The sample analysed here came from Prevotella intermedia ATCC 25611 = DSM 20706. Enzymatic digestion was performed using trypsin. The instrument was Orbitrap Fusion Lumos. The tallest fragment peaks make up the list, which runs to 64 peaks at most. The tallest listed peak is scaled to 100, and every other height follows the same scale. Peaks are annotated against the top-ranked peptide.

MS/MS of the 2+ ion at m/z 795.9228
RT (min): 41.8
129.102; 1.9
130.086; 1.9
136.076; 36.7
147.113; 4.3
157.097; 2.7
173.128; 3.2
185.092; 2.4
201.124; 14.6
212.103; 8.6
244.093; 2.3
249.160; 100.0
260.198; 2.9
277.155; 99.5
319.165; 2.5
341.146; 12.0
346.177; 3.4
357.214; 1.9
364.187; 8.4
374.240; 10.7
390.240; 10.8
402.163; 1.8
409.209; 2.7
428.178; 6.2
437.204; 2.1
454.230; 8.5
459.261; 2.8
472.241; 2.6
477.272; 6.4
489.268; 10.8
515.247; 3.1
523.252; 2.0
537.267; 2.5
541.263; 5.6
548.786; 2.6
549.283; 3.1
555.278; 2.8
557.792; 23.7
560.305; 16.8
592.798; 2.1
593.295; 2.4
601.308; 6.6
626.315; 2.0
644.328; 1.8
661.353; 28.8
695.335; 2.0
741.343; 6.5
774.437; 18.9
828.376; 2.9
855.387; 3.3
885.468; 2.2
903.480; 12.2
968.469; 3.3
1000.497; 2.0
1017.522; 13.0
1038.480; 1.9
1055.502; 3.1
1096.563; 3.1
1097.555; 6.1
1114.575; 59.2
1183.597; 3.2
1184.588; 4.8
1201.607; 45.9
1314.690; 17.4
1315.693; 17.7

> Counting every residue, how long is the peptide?
A total of 14 residues.

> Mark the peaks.
y1 147.113, y2 260.198, y3 374.240, y4 489.268, y5 560.305, y6 661.353, y7 774.437, y8 903.480, y9 1017.522, y10 1114.575, y10^2 557.792, y11 1201.607, y11^2 601.308, y12 1314.690, b2 277.155, b3 390.240, b4 477.272, y1-H2O 129.102, y1-NH3 130.086, y3-NH3 357.214, y4-NH3 472.241, y6-NH3 644.328, y8-H2O 885.468, y9-NH3 1000.497, y10-H2O 1096.563, y10-NH3 1097.555, y10-H2O^2 548.786, y10-NH3^2 549.283, y11-H2O 1183.597, y11-NH3 1184.588, y11-NH3^2 592.798, b4-H2O 459.261, a2 249.160, int SP-CO 157.097, int IS-CO 173.128, int SP 185.092, int IS 201.124, int PN 212.103, int NE 244.093, int PNE 341.146, int YIS-H2O 346.177, int YIS 364.187, int TADN 402.163, int SPNE 428.178, int PNEL 454.230, int PNELT 555.278, int PNELTA 626.315, Y immonium 136.076, y11-NH3^2 M+1 593.295, y12 M+1 1315.693

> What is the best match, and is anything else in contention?
LYISPNELTADNLK
Confidence: 0.99
Close rivals: nothing close